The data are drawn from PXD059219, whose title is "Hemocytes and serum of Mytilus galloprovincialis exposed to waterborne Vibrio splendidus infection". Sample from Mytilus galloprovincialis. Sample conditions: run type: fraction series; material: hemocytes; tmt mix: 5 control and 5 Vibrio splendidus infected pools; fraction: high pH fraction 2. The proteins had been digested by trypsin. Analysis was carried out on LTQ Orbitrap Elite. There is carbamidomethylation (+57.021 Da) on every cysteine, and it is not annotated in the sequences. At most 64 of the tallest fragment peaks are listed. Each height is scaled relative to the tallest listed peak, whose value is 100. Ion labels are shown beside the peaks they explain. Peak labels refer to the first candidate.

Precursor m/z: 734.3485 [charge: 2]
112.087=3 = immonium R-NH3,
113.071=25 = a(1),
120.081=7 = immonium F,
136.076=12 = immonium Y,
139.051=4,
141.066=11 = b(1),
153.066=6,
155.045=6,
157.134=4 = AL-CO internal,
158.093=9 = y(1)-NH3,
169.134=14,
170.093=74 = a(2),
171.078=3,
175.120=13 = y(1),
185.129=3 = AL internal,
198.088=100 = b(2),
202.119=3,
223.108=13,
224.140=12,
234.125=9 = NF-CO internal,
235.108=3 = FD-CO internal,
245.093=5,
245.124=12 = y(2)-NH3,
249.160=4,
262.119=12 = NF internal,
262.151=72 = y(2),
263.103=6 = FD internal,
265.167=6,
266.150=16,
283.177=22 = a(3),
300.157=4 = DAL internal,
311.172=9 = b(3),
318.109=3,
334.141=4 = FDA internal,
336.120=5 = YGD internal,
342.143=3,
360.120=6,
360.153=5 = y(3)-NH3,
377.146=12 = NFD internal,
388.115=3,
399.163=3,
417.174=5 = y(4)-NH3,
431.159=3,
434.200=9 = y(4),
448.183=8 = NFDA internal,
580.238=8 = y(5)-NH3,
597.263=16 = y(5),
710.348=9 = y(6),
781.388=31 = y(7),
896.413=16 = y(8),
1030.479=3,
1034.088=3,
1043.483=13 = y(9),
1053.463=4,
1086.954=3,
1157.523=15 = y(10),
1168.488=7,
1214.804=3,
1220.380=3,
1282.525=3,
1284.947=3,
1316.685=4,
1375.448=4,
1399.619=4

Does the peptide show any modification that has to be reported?
Yes, this peptide has an acetaldehyde adduct on the N-terminus.

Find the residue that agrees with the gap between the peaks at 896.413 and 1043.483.
The spacing of 147.070 matches phenylalanine (F), whose residue mass is 147.068.

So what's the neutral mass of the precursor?
Taking the proton mass 1.00728 off the m/z and then multiplying by 2 gives 1466.682 Da.

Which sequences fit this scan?
[Delta:H(2)C(2)]-NGINFDALYGDSR 0.90

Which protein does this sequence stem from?
C1q domain-containing protein (MGAL_10B055842, A0A8B6D3X0), residues 116 to 128; the same sequence is also encoded elsewhere (other genes: 2).

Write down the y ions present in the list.
y1, y2, y4, y5, y6, y7, y8, y9 and y10.

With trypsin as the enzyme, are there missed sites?
Zero.